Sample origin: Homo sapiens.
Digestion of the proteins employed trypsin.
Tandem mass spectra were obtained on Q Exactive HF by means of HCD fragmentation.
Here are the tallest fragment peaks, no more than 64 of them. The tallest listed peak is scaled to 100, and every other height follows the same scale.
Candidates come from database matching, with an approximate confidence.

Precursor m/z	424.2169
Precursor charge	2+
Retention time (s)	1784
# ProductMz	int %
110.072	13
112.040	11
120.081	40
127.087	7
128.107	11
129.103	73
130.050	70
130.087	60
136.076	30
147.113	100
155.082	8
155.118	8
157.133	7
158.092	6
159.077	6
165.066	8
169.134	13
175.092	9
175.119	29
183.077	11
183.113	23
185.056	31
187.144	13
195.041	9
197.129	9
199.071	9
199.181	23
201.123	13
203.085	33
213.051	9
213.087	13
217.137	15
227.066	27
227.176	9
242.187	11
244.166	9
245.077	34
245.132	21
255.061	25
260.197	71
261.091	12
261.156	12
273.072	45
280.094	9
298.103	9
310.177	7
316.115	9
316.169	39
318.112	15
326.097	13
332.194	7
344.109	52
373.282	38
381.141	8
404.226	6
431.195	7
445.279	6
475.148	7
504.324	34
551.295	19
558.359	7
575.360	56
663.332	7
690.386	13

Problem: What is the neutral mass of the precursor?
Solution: Computed: 846.419 Da. Method: (m/z − 1.00728) × 2.

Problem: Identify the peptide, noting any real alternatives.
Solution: [Acetyl]-DDAMLLK [fairly high, 85%]

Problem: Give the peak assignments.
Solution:
* 129.103 = y1-18
* 130.050 = a1
* 130.087 = y1-17
* 147.113 = y1
* 175.092 = internal-AM-28
* 199.181 = internal-LL-28
* 203.085 = internal-AM
* 217.137 = internal-ML-28
* 227.176 = internal-LL
* 242.187 = y2-18
* 245.077 = a2
* 245.132 = internal-ML
* 255.061 = b2-18
* 260.197 = y2
* 273.072 = b2
* 316.115 = a3
* 316.169 = internal-AML
* 318.112 = internal-DAM
* 326.097 = b3-18
* 344.109 = b3
* 373.282 = y3
* 431.195 = internal-DAML
* 475.148 = b4
* 504.324 = y4
* 575.360 = y5
* 690.386 = y6

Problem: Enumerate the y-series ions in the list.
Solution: y1, y2, y3, y4, y5 and y6.

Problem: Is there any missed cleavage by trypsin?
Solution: No site was missed.

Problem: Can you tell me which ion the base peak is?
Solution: The ion y1 gives the peak at m/z 147.113; it corresponds to the last residue (K), charge 1+.